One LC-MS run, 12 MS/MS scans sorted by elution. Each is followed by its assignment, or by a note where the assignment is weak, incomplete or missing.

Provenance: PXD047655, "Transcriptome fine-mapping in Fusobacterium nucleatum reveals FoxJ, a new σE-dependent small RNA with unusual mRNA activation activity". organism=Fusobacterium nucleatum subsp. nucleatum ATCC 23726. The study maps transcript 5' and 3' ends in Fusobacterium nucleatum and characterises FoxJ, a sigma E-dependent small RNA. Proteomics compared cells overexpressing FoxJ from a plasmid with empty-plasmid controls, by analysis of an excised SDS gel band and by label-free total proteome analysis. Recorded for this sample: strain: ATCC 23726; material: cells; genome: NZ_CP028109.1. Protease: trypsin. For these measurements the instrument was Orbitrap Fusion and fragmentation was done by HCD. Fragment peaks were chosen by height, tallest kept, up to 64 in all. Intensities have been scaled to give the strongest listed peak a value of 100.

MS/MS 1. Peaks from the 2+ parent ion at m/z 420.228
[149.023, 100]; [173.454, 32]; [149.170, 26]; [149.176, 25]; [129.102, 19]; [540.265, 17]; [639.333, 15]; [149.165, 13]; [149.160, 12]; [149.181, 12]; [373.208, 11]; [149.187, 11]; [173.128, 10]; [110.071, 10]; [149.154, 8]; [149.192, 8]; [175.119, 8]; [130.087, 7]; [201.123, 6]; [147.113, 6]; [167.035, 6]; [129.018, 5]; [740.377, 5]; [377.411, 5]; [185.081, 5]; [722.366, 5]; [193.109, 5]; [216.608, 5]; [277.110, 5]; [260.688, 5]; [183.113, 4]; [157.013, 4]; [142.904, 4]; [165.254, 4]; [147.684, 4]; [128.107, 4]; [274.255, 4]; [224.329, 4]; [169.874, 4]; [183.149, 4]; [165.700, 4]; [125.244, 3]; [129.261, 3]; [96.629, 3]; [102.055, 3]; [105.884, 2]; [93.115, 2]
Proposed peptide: not identified

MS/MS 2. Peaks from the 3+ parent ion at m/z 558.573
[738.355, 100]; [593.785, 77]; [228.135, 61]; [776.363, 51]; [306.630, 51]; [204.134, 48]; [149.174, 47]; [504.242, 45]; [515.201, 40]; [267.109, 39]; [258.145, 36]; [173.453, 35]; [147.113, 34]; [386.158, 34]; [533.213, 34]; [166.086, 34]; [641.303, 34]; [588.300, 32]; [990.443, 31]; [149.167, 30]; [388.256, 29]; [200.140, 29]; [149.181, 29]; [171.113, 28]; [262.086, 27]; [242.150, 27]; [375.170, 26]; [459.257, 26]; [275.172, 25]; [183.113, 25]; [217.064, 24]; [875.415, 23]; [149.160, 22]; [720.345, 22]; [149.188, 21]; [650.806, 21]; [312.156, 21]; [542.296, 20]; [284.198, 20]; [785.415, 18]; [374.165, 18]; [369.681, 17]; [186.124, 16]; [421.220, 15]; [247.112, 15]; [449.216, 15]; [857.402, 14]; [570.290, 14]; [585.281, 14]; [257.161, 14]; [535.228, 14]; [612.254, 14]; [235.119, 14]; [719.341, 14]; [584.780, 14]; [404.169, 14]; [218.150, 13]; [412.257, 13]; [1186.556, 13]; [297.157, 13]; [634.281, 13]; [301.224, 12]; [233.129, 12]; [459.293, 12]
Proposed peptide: unassigned
A peptide near this m/z would explain some peaks: GAVM[+15.9949]NPVDHPHGGGEGK (3+, m/z 558.93): y1 147.113, y2 204.134, b3 228.135, b4 375.170, y6 504.242, y7 641.303, y8 738.355, y9 875.415, y10 990.443, y12 1186.556

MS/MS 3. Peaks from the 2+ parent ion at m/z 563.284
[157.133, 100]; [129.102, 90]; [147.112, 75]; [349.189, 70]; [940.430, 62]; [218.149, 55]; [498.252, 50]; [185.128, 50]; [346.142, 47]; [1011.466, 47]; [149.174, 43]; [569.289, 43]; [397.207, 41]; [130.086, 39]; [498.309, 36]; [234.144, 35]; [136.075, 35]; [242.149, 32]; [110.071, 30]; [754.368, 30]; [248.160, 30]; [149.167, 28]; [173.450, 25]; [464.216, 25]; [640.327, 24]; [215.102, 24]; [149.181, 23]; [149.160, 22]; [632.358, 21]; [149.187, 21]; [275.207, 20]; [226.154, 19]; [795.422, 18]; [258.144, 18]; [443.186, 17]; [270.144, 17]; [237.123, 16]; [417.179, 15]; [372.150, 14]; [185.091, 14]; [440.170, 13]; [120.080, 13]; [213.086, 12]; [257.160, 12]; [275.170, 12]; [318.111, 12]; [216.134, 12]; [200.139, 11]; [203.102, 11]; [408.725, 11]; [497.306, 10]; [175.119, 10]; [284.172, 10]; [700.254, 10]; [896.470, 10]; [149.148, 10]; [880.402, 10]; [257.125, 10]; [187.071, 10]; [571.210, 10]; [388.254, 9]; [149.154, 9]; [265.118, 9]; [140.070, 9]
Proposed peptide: unassigned

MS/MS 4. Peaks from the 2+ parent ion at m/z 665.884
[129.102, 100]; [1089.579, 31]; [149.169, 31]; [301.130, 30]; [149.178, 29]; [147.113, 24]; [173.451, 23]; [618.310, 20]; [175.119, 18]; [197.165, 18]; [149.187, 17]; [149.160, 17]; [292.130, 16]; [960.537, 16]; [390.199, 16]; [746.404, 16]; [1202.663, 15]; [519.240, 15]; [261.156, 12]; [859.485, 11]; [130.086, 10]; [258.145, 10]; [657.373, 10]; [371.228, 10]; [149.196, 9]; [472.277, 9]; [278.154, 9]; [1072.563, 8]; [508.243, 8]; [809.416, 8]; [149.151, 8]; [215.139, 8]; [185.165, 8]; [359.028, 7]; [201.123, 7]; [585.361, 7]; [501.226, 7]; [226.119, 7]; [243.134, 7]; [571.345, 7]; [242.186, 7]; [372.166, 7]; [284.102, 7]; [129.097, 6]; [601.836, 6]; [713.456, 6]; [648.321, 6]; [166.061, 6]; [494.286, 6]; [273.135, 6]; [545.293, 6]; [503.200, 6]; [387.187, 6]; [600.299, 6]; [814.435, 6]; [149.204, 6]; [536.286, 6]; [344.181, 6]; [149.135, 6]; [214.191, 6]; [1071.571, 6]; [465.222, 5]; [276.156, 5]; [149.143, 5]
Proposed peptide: ELKTKLDEINK
Confidence: 80%
Lower-ranked matches: ELKTLKDEINK (5%); something unlisted (15%)
Peak annotations, taking the likeliest candidate:
| m/z | ion |
|---|---|
| 147.113 | y1 |
| 261.156 | y2 |
| 618.310 | y5 |
| 859.485 | y7 |
| 960.537 | y8 |
| 243.134 | b2 |
| 371.228 | b3 |
| 472.277 | b4 |
| 713.456 | b6 |
| 129.102 | y1-H2O |
| 130.086 | y1-NH3 |
| 600.299 | y5-H2O |
| 215.139 | a2 |
| 657.373 | p-NH3²⁺ |

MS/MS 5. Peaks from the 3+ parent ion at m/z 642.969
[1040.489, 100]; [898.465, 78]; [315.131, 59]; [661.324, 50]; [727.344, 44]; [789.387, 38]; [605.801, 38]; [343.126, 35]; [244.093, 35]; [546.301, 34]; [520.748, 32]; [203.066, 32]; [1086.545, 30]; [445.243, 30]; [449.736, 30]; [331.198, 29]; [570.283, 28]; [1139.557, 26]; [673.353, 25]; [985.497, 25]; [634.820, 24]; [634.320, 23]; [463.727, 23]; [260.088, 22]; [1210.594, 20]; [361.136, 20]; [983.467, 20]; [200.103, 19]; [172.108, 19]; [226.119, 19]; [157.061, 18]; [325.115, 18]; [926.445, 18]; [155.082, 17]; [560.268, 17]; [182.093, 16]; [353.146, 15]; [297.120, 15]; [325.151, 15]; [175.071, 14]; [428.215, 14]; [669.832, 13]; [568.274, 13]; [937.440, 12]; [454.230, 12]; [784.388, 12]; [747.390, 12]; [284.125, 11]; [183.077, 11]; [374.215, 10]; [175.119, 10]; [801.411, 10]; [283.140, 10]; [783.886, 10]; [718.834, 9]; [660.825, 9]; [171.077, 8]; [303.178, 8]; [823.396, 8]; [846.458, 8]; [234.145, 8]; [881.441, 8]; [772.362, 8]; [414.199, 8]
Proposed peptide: no peptide assigned
A peptide near this m/z would explain some peaks: QATSPQLDNPSK (2+, m/z 643.32): b2 200.103, y2 234.145, y3 331.198, y4 445.243, y5 560.268, y6 673.353, y7 801.411, y8 898.465, y9 985.497, y10 1086.545

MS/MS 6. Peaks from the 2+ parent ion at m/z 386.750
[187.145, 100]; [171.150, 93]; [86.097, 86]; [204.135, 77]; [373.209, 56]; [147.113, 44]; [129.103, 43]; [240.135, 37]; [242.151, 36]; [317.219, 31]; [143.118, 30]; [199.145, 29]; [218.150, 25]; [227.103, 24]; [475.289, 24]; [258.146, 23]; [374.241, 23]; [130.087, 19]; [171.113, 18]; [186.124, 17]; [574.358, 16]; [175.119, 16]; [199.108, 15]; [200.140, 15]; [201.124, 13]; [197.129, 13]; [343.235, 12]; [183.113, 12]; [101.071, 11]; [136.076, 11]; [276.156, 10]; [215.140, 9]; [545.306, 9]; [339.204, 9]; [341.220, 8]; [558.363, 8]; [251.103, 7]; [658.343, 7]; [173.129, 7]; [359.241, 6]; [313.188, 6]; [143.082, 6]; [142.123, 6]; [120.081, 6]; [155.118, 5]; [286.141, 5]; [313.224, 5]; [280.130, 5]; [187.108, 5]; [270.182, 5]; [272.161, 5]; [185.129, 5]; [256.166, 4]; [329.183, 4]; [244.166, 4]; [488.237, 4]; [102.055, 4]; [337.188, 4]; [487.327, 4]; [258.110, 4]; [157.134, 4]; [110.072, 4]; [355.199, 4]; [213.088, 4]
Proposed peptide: VVVTGIGK
Confidence: 85%
Lower-ranked matches: something unlisted (15%)
Intensity explained: 50%
Peak annotations:
| m/z | ion |
|---|---|
| 147.113 | y1 |
| 204.135 | y2 |
| 317.219 | y3 |
| 374.241 | y4 |
| 475.289 | y5 |
| 574.358 | y6 |
| 199.145 | b2 |
| 129.103 | y1-H2O |
| 130.087 | y1-NH3 |
| 186.124 | y2-H2O |
| 187.108 | y2-NH3 |
| 171.150 | a2 |
| 240.135 | internal VTG-H2O |
| 258.146 | internal VTG |
| 272.161 | internal TGI |
| 329.183 | internal TGIG |
| 86.097 | immonium L/I |

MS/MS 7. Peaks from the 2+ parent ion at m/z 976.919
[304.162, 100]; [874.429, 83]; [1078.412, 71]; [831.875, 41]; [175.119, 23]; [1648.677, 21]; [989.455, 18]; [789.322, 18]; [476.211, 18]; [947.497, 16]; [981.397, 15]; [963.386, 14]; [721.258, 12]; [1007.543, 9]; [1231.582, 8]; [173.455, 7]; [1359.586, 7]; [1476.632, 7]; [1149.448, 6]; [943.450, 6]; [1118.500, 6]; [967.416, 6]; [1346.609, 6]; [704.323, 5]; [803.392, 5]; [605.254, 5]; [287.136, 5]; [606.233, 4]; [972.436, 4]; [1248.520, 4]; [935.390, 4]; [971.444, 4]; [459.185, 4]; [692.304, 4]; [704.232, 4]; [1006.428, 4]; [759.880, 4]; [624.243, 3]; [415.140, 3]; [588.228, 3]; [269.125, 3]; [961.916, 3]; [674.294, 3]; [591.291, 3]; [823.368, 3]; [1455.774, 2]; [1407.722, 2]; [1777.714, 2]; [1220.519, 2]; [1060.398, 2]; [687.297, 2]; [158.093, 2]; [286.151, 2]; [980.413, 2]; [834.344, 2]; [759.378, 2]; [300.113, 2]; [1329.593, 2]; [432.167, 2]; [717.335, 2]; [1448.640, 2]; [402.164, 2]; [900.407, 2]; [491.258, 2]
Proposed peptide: none found

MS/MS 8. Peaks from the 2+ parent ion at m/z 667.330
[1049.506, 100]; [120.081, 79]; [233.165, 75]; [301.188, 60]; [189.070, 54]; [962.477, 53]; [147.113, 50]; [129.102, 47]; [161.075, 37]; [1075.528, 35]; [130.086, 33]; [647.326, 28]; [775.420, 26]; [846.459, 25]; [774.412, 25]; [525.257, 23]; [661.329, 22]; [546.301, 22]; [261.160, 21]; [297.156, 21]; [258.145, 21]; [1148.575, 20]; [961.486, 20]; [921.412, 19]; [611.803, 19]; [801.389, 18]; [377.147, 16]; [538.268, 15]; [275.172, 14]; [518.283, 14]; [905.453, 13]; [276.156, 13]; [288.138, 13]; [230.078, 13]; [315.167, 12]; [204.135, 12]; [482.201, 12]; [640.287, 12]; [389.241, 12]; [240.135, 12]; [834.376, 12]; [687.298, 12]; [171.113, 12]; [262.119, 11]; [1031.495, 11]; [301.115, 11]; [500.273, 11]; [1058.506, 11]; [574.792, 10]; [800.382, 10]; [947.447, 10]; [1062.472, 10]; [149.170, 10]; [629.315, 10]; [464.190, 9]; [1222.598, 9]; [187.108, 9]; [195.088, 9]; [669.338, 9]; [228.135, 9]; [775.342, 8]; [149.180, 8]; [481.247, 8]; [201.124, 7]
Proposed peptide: VSENKEENKEK
Confidence: 55%
Lower-ranked matches: something unlisted (45%)
Peak annotations:
| m/z | ion |
|---|---|
| 147.113 | y1 |
| 276.156 | y2 |
| 518.283 | y4 |
| 647.326 | y5 |
| 187.108 | b2 |
| 1058.506 | b9 |
| 129.102 | y1-H2O |
| 130.086 | y1-NH3 |
| 258.145 | y2-H2O |
| 500.273 | y4-H2O |
| 629.315 | y5-H2O |
| 315.167 | y5-H2O²⁺ |

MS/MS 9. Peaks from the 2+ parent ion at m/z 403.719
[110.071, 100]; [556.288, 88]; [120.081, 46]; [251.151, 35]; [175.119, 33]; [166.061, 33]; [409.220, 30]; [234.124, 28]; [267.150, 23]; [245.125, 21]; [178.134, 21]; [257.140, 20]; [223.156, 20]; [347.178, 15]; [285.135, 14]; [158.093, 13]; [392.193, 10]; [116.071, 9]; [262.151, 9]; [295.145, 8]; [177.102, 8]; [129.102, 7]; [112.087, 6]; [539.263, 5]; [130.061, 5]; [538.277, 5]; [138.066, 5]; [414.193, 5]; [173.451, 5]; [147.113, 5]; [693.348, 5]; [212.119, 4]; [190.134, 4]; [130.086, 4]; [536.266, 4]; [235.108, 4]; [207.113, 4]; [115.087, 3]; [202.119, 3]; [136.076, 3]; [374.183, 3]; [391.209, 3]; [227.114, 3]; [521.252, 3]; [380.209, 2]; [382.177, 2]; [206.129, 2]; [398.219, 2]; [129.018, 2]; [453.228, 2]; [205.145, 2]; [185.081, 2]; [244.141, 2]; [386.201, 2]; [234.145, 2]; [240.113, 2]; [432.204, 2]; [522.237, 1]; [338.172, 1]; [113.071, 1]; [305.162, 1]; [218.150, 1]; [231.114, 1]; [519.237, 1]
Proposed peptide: no reliable match

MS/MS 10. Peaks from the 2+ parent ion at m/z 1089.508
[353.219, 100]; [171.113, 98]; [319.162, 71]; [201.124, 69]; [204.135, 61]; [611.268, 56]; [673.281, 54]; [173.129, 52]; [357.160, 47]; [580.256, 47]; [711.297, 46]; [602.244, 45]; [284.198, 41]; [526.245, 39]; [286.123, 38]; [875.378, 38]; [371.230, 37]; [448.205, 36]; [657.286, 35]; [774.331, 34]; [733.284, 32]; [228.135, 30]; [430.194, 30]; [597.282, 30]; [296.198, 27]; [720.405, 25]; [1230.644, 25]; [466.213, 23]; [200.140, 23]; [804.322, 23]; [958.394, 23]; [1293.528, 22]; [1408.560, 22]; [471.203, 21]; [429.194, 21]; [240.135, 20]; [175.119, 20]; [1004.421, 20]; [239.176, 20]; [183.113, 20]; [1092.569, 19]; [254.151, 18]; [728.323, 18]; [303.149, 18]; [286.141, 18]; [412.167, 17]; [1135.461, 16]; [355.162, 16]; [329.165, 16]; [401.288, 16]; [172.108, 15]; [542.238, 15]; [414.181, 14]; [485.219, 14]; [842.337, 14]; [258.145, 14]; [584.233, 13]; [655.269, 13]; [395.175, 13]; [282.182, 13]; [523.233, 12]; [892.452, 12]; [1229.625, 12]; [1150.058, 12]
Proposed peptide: unidentified

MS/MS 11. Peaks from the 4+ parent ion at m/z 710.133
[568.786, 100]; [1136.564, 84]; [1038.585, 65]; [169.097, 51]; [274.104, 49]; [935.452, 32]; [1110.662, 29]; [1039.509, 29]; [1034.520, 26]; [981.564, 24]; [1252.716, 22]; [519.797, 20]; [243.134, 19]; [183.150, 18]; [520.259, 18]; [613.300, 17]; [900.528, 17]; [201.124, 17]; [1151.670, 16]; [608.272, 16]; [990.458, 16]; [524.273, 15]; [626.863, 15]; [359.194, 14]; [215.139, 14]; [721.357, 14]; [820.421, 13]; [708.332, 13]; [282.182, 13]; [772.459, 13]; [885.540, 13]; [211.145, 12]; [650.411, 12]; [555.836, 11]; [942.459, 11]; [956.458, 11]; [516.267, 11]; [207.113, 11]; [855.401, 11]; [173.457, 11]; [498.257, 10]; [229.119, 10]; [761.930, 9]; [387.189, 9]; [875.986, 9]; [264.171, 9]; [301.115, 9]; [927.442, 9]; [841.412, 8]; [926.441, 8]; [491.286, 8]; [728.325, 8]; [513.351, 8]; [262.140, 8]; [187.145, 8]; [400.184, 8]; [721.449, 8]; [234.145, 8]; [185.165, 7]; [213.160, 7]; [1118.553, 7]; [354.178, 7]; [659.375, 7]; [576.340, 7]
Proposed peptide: IESSVIEESIVENGVTIGPYAHLRPK
Confidence: 90%
Intensity explained: 27%
Peak annotations:
| m/z | ion |
|---|---|
| 513.351 | y4 |
| 650.411 | y5 |
| 721.449 | y6 |
| 981.564 | y8 |
| 491.286 | y8²⁺ |
| 1038.585 | y9 |
| 519.797 | y9²⁺ |
| 1151.670 | y10 |
| 576.340 | y10²⁺ |
| 1252.716 | y11 |
| 626.863 | y11²⁺ |
| 761.930 | y14²⁺ |
| 875.986 | y16²⁺ |
| 243.134 | b2 |
| 516.267 | b5 |
| 498.257 | b5-H2O |
| 956.458 | b9-H2O |
| 215.139 | a2 |
| 301.115 | internal ENG |
| 400.184 | internal VENG |
Probably co-isolated: APIPPTLDFGFDK (2+, m/z 709.37): b2 169.097, y2 262.140, b3 282.182, y5 613.300, y6 728.325, y7 841.412, y8 942.459, y9 1039.509, y10 1136.564

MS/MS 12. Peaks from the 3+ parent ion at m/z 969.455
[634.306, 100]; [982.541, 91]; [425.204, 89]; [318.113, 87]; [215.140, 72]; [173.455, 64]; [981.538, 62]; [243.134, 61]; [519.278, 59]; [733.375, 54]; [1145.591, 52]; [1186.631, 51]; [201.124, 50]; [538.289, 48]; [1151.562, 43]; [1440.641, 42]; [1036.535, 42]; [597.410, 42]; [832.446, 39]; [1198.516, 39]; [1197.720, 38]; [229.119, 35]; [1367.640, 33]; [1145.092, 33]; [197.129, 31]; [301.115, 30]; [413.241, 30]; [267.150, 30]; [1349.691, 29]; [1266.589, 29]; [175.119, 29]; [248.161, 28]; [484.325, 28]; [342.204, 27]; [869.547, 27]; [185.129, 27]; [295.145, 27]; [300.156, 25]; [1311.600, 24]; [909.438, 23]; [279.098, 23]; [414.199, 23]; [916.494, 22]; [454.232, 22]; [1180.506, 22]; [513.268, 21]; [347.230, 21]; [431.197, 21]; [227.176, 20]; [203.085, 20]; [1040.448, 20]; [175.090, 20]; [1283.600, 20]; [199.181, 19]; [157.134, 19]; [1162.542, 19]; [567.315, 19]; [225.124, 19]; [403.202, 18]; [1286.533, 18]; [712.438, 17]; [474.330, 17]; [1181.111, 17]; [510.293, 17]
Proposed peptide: no confident match